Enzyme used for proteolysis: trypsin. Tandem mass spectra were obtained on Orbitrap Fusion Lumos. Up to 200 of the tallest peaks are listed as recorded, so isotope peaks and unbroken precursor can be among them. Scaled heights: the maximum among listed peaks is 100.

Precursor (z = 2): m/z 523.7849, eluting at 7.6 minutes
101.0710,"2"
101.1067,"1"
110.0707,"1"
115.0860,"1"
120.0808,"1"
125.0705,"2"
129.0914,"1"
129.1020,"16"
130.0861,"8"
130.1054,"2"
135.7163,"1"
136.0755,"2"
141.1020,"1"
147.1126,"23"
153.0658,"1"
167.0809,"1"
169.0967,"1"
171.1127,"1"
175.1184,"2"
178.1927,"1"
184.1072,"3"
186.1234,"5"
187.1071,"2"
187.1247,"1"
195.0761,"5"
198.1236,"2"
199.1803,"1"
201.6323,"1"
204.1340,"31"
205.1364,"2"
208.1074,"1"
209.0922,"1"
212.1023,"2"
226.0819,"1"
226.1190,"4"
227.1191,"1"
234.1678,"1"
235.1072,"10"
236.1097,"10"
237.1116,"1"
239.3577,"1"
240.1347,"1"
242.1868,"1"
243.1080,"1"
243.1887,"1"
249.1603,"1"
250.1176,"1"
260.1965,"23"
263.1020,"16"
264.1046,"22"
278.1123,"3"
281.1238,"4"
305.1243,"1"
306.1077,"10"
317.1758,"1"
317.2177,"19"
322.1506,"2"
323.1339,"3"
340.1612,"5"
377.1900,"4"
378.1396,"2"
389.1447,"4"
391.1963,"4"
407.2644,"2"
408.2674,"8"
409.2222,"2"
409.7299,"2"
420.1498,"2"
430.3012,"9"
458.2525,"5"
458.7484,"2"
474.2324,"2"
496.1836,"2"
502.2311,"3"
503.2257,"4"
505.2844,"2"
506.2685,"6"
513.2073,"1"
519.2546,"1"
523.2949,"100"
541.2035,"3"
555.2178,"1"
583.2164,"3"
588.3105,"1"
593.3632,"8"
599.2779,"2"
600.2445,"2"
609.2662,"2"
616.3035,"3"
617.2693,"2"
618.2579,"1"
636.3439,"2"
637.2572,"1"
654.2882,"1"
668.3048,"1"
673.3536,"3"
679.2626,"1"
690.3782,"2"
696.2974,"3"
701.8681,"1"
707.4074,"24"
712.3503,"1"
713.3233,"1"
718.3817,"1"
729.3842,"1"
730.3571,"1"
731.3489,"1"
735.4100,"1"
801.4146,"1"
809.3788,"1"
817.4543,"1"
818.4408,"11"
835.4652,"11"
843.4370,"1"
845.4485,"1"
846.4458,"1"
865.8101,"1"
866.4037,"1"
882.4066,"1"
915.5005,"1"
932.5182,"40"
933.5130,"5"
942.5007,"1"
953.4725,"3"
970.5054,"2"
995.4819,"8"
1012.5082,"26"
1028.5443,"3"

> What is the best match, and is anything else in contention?
1. NPQNYLLGK (confident, 99%)

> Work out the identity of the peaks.
Imm-Q at 101.0710; Imm-K at 101.1067; y1-H2O at 129.1020; y1-NH3 at 130.0861; y1-H2O 13C at 130.1054; Imm-Y at 136.0755; y1 at 147.1126; internal LG at 171.1127; a2 at 184.1072; y2-H2O at 186.1234; y2-NH3 at 187.1071; y2-H2O 13C at 187.1247; b2-NH3 at 195.0761; internal PQ-CO at 198.1236; y2 at 204.1340; y2 13C at 205.1364; b2 at 212.1023; internal PQ at 226.1190; internal QN at 243.1080; internal NY-CO at 250.1176; internal NY at 278.1123; y3 at 317.2177; b3-H2O at 322.1506; b3-NH3 at 323.1339; b3 at 340.1612; internal NYL at 391.1963; y4 at 430.3012; y8-NH3++ at 458.2525; internal PQNY at 503.2257; internal QNYL at 519.2546; y5 at 593.3632; b5-NH3 at 600.2445; internal PQNYL at 616.3035; b5 at 617.2693; y6-NH3 at 690.3782; y6 at 707.4074; b6-NH3 at 713.3233; b6 at 730.3571; y7-NH3 at 818.4408; y7 at 835.4652; b7 at 843.4370; y8-NH3 at 915.5005; y8 at 932.5182

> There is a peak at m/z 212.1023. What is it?
At m/z 212.1023 the ion is b2, which denotes the first 2 residues (NP), charge 1+.

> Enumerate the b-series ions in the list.
b2, b3, b5, b6 and b7.

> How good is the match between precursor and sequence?
That is an error of -0.4 ppm, since the calculated m/z is 523.7851.